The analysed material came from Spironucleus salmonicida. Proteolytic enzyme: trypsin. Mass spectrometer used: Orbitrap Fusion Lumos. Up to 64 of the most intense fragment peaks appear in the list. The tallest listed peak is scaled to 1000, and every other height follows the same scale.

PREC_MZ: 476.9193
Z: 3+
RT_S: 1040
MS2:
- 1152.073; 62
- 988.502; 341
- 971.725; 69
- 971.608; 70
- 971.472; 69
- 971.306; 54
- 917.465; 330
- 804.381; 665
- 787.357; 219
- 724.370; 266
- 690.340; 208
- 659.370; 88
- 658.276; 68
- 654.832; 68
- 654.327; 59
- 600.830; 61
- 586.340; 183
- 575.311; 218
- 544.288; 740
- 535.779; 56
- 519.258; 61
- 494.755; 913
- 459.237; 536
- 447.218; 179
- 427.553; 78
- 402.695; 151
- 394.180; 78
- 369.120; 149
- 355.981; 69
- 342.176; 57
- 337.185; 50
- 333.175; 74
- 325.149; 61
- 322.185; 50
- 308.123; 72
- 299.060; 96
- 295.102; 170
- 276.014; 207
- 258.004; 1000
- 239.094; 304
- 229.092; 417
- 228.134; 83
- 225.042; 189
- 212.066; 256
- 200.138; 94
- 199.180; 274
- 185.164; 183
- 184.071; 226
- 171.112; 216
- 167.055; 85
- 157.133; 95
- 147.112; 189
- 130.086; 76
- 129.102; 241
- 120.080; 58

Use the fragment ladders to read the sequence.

The precursor m/z of 476.9193 at charge 3+ translates to a neutral mass of 1427.736 Da.

Start at 19.018 (water plus a proton) and follow the y series from the C-terminus:
y1 147.112: +128.094 = K
y(n) 333.175: +186.063 = tentatively W, or A + D, or E + G, order unknown
y(n) 447.218: +114.043 = N
y(n) 575.311: +128.093 = K
y(n) 690.340: +115.029 = D
y(n) 804.381: +114.041 = N
y(n) 917.465: +113.084 = L/I
y(n) 988.502: +71.037 = A
MH+ exceeds the last y ion by 440.24, corresponding to a gap, left open

b series, N-terminal end first, starting from the mass of a proton (1.007):
b2 229.092: +228.085 = tentatively M + P, or N + N, order unknown
b3 342.176: +113.084 = L/I

Across the two ladders, b 342.176 to the complement of y 988.502: 99.07 = V

From these steps alone: <228.085>LVALNDKN<186.063>K. L = Leu or Ile.

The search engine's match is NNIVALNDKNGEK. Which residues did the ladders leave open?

Gap 228.085 -> NN (228.086)
Gap 186.063 -> GE (186.064)
Its calculated mass is 1427.737 Da, and the precursor gives 1427.736.

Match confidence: almost certain, 99%
Ions assigned:
ion	m/z
y1-H2O	129.102
y1-NH3	130.086
y1	147.112
VA internal	171.112
NI-CO internal	200.138
b2-NH3	212.066
NI internal	228.134
b2	229.092
b3-NH3	325.149
y3	333.175
b3	342.176
y7-NH3++	394.180
y7++	402.695
y4	447.218
y8++	459.237
y9++	494.755
y10-NH3++	535.779
y10++	544.288
y5	575.311
y11++	600.830
y6	690.340
y7-NH3	787.357
y7	804.381
y8	917.465
y9-NH3	971.472
y9	988.502